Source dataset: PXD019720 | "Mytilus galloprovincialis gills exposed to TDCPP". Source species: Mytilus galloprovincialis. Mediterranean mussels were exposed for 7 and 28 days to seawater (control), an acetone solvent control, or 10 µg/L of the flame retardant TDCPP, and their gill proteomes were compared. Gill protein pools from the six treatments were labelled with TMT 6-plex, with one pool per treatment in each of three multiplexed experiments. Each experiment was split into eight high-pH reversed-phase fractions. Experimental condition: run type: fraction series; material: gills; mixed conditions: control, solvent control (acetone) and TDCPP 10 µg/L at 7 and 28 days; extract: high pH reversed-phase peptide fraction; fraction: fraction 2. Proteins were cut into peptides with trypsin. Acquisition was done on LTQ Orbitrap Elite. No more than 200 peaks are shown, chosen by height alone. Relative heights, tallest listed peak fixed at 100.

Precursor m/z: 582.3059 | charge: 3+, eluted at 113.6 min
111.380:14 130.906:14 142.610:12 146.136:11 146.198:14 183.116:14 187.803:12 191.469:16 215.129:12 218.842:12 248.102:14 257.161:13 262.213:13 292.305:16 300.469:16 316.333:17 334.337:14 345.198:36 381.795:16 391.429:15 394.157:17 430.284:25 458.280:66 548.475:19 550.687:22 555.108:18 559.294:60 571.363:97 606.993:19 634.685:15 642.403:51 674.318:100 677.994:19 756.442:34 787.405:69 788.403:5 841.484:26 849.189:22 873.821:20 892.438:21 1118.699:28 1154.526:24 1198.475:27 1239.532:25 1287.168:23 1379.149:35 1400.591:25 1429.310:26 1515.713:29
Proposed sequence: [TMT6plex]-DLLANSDIDNGNVR
Confidence: almost certain, 99%
Competing matches: -
Mods: a TMT 6/10/11-plex tag on the N-terminus; Molecular formula: C69[13C]4H122N21[15N]O27; Monoisotopic mass: 1743.8954 Da; Share of listed intensity explained: 44%; Cleavages seen: 8 of 13; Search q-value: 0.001; Protein: Collagen, type VI, alpha (MGAL_10B022863, A0A8B6H779); Protein's organism: Mytilus galloprovincialis; Observed mass: 1743.896 Da; Stretches of unproven order: S6-D7, N10-R14
Peak annotations:
m/z 559.294: y5
m/z 674.318: y6 +D
m/z 787.405: y7 +I
m/z 345.198: b1 +[TMT6plex]-D
m/z 458.280: b2 +L
m/z 571.363: b3 +L
m/z 642.403: b4 +A
m/z 756.442: b5 +N
m/z 257.161: y2-NH3
m/z 430.284: a2
m/z 788.403: y7 iso1